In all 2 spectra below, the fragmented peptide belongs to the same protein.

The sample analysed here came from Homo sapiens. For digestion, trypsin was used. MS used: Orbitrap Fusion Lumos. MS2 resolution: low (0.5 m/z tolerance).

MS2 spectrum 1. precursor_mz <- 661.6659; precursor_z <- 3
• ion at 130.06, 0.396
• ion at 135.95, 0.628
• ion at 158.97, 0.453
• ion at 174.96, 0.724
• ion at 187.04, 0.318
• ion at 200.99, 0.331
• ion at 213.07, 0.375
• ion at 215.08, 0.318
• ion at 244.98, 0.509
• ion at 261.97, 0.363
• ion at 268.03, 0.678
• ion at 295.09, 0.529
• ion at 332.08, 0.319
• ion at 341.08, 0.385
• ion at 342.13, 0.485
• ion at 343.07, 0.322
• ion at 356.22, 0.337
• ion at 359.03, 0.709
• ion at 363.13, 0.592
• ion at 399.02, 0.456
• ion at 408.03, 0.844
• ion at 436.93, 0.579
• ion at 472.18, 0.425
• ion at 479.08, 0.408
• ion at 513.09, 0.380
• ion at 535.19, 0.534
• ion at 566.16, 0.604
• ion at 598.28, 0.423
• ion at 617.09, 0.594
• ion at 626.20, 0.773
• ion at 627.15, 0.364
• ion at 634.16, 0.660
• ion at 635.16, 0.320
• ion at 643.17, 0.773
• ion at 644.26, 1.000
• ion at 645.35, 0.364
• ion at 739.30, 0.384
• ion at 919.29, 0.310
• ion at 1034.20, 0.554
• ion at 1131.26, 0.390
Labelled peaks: [(363.13, "y3"), (535.19, "y5"), (634.16, "y6"), (919.29, "y9"), (1034.20, "y10"), (1131.26, "y11"), (566.16, "y11 2+"), (295.09, "b2"), (408.03, "b3"), (626.20, "b5"), (739.30, "b6"), (627.15, "b5 iso1"), (635.16, "y6 iso1")]
Possible sequences:
#1 M(ox)FIFAILPDGEVVGDSEK: confident, 99%

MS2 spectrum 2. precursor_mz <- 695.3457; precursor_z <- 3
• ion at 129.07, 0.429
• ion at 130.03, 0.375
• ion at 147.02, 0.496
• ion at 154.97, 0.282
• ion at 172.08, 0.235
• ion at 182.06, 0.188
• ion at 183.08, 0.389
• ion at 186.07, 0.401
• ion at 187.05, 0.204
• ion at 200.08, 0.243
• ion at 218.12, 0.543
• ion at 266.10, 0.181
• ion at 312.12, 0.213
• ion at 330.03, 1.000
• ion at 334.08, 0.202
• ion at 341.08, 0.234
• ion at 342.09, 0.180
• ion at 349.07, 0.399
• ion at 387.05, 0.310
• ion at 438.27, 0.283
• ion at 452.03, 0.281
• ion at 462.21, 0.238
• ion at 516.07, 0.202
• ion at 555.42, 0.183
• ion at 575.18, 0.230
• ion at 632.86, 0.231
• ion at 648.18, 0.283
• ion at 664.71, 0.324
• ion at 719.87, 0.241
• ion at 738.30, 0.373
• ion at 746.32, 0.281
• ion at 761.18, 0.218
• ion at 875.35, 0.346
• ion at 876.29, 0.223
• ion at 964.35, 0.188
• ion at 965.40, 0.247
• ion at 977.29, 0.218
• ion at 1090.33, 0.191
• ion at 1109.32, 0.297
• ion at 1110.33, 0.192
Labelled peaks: [(147.02, "y1"), (218.12, "y2"), (349.07, "y3"), (462.21, "y4"), (575.18, "y5"), (738.30, "y6"), (875.35, "y7"), (438.27, "y7 2+"), (555.42, "y9 2+"), (719.87, "y12 2+"), (129.07, "y1-H2O"), (182.06, "b2-H2O"), (330.03, "b3-NH3"), (387.05, "b4-NH3"), (516.07, "b5-NH3"), (664.71, "b12-H2O 2+"), (746.32, "b13-H2O 2+"), (172.08, "a2"), (200.08, "b2 or y2-H2O"), (876.29, "y7 iso1")]
Possible sequences:
#1 QAM(ox)GELSELSFHYLIMAK: confident, 99%

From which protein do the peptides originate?
Pregnancy zone protein (PZP, P20742).

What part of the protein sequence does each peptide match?
QAMGELSELSFHYLIMAK (481-498), MFIFAILPDGEVVGDSEK (536-553).

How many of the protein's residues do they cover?
36 of its 1482 residues (2%).